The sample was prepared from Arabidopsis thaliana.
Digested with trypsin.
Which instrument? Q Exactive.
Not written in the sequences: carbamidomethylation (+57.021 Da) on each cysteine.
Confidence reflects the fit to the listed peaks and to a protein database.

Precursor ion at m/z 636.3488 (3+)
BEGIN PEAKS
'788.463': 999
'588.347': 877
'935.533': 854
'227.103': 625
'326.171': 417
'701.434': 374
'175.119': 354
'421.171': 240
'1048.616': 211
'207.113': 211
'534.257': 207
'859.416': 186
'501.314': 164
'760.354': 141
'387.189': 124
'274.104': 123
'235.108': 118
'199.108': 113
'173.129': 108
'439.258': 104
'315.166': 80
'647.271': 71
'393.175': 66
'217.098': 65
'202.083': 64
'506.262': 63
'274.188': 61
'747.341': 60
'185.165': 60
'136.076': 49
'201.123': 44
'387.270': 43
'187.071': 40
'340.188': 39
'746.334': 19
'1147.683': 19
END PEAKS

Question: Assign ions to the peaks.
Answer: y1 at 175.119; y2 at 274.188; y3 at 387.270; y4 at 501.314; y5 at 588.347; y6 at 701.434; y7 at 788.463; y8 at 935.533; y9 at 1048.616; y10 at 1147.683; b2 at 235.108; b4 at 421.171; b5 at 534.257; b7 at 760.354; b8 at 859.416; b2-H2O at 217.098; a2 at 207.113; a4 at 393.175; a5 at 506.262; internal SL-CO at 173.129; internal GE at 187.071; internal PE-CO at 199.108; internal SL at 201.123; internal SN at 202.083; internal PE at 227.103; internal SGE at 274.104; internal LSN at 315.166; internal PEV at 326.171; internal EIP at 340.188; internal SGEI at 387.189; internal IPEV at 439.258

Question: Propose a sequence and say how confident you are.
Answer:
  FSGEIPEVLFSLSNLVR: 0.99